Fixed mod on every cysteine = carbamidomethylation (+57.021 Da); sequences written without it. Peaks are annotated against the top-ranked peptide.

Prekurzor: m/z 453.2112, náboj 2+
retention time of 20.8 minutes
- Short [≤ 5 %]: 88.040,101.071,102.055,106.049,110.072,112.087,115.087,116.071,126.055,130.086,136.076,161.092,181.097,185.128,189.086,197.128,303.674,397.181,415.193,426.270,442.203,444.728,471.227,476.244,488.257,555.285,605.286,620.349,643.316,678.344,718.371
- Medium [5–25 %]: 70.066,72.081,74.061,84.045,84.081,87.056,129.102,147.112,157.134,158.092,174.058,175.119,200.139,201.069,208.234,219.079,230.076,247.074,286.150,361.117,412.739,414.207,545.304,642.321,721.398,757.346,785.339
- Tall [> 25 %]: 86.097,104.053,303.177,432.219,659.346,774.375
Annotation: 104.053 [Imm-M] | 659.346 [y5] | 774.375 [y6] | 86.097 [Imm-L/I] | 303.177 [y2] | 432.219 [y3] | 175.119 [y1] | 247.074 [b2] | 545.304 [y4] | 219.079 [a2] | 361.117 [b3] | 87.056 [Imm-N] | 286.150 [y2-NH3] | 757.346 [y6-NH3] | 642.321 [y5-NH3] | 84.045 [Imm-E-H2O] | 414.207 [y3-H2O] | 158.092 [y1-NH3] | 230.076 [internal DN] | 88.040 [Imm-D] | 415.193 [y3-NH3] | 102.055 [Imm-E] | 101.071 [Imm-Q] | 112.087 [Imm-R-NH3]
Assignment: MDNIEQR (prob. 99%)
Mods: none
Elemental formula: C35H60N12O14S
Bonds covered: 6 of 6
Order not fixed by the main ion series: none

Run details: This one is from Burkholderia sp. H5.7(2011). The sample: strain: SRS-46; genome: SAMN08567954; material: cells; treatment: uranyl nitrate; dose: 1000 µM uranium; time: 1 day; medium: 4 M medium with 0.04% yeast extract. Enzyme used for proteolysis: trypsin. MS instrument: Q Exactive.